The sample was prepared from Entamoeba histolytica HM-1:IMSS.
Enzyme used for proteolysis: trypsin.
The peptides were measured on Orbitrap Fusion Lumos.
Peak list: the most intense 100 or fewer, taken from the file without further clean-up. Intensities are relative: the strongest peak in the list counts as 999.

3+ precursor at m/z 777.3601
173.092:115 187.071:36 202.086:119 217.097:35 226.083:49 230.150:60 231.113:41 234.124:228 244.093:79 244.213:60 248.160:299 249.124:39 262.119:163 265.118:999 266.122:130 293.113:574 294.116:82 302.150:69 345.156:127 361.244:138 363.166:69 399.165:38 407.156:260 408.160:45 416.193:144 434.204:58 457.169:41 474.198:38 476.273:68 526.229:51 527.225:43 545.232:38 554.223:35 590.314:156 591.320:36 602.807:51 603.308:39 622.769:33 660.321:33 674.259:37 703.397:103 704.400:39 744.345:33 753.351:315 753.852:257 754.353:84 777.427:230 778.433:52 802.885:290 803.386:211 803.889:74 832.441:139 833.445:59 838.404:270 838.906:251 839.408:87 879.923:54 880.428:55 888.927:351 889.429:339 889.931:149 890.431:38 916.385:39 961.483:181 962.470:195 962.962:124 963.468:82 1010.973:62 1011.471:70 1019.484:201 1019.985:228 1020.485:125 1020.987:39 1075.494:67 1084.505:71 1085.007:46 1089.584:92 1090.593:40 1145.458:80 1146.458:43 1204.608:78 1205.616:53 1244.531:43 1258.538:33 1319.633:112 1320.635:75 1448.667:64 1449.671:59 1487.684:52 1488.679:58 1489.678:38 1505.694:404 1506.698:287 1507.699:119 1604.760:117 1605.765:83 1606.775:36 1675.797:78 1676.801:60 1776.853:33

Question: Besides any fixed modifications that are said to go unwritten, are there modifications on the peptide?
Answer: None to report.

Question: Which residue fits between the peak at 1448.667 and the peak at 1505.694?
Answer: The distance between the peaks is 57.027, which fits the residue mass of glycine (G), 57.021.

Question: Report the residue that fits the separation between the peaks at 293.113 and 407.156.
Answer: Delta = 114.043; match: asparagine (N) (residue mass 114.043).

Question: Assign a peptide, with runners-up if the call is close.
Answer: YENFTAVGEDDKEEINDLTK (prob. 99%)

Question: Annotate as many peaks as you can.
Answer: y2 +TK at 248.160; y3 +L at 361.244; y4 +D at 476.273; y5 +N at 590.314; y6 +I at 703.397; y7 +E at 832.441; y8 +E at 961.483; y9 +K at 1089.584; y10 +D at 1204.608; y10++ at 602.807; y11 +D at 1319.633; y11++ at 660.321; y12 +E at 1448.667; y13 +G at 1505.694; y13++ at 753.351; y14 +V at 1604.760; y14++ at 802.885; y15 +A at 1675.797; y15++ at 838.404; y16 +T at 1776.853; y16++ at 888.927; y17++ +F at 962.470; y18++ +N at 1019.484; b2 +YE at 293.113; b3 +N at 407.156; b4 +F at 554.223; y2-H2O at 230.150; y13-H2O at 1487.684; y13-NH3 at 1488.679; y13-H2O++ at 744.345; y16-H2O++ at 879.923; y18-NH3++ at 1010.973; y19-NH3++ at 1075.494; a2 at 265.118; a4 at 526.229; int(TA) at 173.092; int(GE) at 187.071; int(EN-H2O) at 226.083; int(FT-H2O) at 231.113; int(NF-CO) at 234.124; int(EN) at 244.093; int(FT) at 249.124; int(NF) at 262.119; int(NFT-H2O) at 345.156; int(NFT) at 363.166; int(NFTA) at 434.204; a2 M+1 at 266.122; b2 M+1 at 294.116; b3 M+1 at 408.160; y5 M+1 at 591.320; y10++ M+1 at 603.308; y6 M+1 at 704.400; y13++ M+1 at 753.852; y13++ M+2 at 754.353; y14++ M+1 at 803.386; y14++ M+2 at 803.889; y7 M+1 at 833.445; y15++ M+1 at 838.906; y15++ M+2 at 839.408; y16-H2O++ M+1 at 880.428; y16++ M+1 at 889.429; y16++ M+2 at 889.931; y16++ M+3 at 890.431; y18-NH3++ M+1 at 1011.471; y18++ M+1 at 1019.985; y18++ M+2 at 1020.485; y18++ M+3 at 1020.987; y9 M+1 at 1090.593; y10 M+1 at 1205.616; y11 M+1 at 1320.635; y12 M+1 at 1449.671; y13-NH3 M+1 at 1489.678; y13 M+1 at 1506.698; y13 M+2 at 1507.699; y14 M+1 at 1605.765; y14 M+2 at 1606.775; y15 M+1 at 1676.801

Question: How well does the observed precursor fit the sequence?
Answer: Computed m/z 777.3605, giving -0.6 ppm error.

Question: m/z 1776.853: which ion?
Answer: The peak at m/z 1776.853 is assigned to y16, which represents the last 16 residues (TAVGEDDKEEINDLTK), charge 1+.